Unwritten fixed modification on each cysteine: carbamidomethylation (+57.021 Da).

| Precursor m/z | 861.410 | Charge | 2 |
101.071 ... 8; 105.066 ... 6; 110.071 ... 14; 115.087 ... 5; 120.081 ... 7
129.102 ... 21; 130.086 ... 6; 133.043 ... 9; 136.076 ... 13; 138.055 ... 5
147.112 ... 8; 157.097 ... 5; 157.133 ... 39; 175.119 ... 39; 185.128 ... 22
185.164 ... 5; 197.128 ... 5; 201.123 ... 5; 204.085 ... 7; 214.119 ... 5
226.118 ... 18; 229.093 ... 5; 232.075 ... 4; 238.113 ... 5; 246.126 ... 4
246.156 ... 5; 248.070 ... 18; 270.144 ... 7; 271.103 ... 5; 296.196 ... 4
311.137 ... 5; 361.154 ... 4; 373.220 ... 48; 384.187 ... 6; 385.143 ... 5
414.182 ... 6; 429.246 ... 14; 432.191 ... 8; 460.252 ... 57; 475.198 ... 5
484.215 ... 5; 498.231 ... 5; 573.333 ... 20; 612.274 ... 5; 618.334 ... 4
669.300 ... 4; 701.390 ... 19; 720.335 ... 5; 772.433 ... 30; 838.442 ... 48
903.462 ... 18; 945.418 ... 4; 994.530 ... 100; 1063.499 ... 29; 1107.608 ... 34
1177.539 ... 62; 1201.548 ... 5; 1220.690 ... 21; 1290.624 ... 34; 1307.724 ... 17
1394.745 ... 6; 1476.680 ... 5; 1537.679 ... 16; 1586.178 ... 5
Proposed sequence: AISCLNCMAQLSPTR
Probability correct: 99%
Not ruled out: -
Formula: C69H120N22O23S3 | Monoisotopic mass: 1720.8059 Da | Share of listed intensity explained: 51% | Cleavages seen: 11 of 14 | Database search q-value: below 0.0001 | Protein's organism: Homo sapiens
What each peak is:
101.071 ... 8 immonium Q; 105.066 ... 6 ?; 110.071 ... 14 ?; 115.087 ... 5 ?; 120.081 ... 7 ?
129.102 ... 21 ?; 130.086 ... 6 ?; 133.043 ... 9 immonium C(cam); 136.076 ... 13 ?; 138.055 ... 5 ?
147.112 ... 8 ?; 157.097 ... 5 ?; 157.133 ... 39 a2; 175.119 ... 39 y1; 185.128 ... 22 b2
185.164 ... 5 ?; 197.128 ... 5 ?; 201.123 ... 5 int(IS); 204.085 ... 7 ?; 214.119 ... 5 ?
226.118 ... 18 ?; 229.093 ... 5 ?; 232.075 ... 4 ?; 238.113 ... 5 ?; 246.126 ... 4 ?
246.156 ... 5 ?; 248.070 ... 18 int(SC); 270.144 ... 7 ?; 271.103 ... 5 ?; 296.196 ... 4 ?
311.137 ... 5 ?; 361.154 ... 4 int(ISC); 373.220 ... 48 y3; 384.187 ... 6 ?; 385.143 ... 5 ?
414.182 ... 6 b4-H2O; 429.246 ... 14 ?; 432.191 ... 8 b4; 460.252 ... 57 y4; 475.198 ... 5 int(SCLN)
484.215 ... 5 ?; 498.231 ... 5 ?; 573.333 ... 20 y5; 612.274 ... 5 ?; 618.334 ... 4 ?
669.300 ... 4 ?; 701.390 ... 19 y6; 720.335 ... 5 ?; 772.433 ... 30 y7; 838.442 ... 48 ?
903.462 ... 18 y8; 945.418 ... 4 ?; 994.530 ... 100 ?; 1063.499 ... 29 y9; 1107.608 ... 34 ?
1177.539 ... 62 y10; 1201.548 ... 5 ?; 1220.690 ... 21 ?; 1290.624 ... 34 y11; 1307.724 ... 17 ?
1394.745 ... 6 ?; 1476.680 ... 5 ?; 1537.679 ... 16 y13; 1586.178 ... 5 ?

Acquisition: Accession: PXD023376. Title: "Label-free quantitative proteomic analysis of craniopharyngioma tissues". Sample species: Homo sapiens. Recorded for this sample: material: tumor tissue; clinical group: adamantinomatous craniopharyngioma. Proteolytic enzyme: trypsin. Spectra were acquired by HCD fragmentation; the instrument was Q Exactive Plus.